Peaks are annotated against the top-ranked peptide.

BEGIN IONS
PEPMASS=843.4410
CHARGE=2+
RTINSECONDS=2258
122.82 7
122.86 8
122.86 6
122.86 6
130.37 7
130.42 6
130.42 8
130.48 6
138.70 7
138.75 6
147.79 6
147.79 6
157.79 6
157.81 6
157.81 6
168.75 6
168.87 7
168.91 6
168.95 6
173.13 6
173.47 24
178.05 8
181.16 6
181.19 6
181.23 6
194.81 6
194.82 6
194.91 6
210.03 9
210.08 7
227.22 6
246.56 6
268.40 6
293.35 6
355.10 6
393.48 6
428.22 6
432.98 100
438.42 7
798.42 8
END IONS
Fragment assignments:
| m/z | ion |
|---|---|
| 428.22 | b4 |
| 798.42 | b7 |
Best candidate: LQGEIWALEDQLSLA (tentative, 60%)

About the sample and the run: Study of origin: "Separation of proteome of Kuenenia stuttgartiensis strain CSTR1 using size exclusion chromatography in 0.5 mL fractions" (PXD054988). The sample was obtained from Candidatus Kuenenia stuttgartensis. Recorded for this sample: run type: fraction series; strain: CSTR1; material: cell extract; extract: size exclusion fraction F4 (0.5 mL); fraction: F4. The sample was digested using trypsin. Fragment spectra were generated by HCD and measured on Orbitrap Fusion.